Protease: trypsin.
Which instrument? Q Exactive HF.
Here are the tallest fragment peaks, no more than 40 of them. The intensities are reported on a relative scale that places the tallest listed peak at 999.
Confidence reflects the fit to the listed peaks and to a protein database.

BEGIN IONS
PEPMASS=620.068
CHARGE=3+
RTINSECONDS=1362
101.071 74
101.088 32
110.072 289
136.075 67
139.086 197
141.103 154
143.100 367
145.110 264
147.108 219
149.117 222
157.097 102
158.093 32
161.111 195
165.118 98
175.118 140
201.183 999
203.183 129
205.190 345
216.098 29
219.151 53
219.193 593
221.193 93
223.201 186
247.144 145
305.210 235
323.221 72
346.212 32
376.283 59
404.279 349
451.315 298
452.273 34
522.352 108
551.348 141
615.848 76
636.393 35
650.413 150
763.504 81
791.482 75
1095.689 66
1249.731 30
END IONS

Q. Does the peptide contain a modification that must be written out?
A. Yes. Present: an iTRAQ 8-plex tag on the N-terminus, an iTRAQ 8-plex tag on K7 and an iTRAQ 8-plex tag on K8.

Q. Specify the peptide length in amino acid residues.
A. A total of 8 residues.

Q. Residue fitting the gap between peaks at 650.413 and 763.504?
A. The spacing of 113.091 matches leucine or isoleucine (L/I), whose residue mass is 113.084.

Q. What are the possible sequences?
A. [+304.2054]-VFVLPDK[+304.2054]K[+304.2054], probability 99%

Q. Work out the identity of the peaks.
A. cleaved tag 305.210 | a1 376.283 | b1 404.279 | y1 451.315 | b2 551.348 | b3 650.413 | b4 763.504 | y4 1095.689

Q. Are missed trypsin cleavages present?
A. Yes; the enzyme missed 1, after K7.

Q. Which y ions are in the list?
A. y1 and y4.

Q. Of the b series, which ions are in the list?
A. b1, b2, b3 and b4.

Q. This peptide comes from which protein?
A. Synaptotagmin IIa (A0A3Q1GQI1), residues 190 to 197; it is shared, with other genes numbering 1.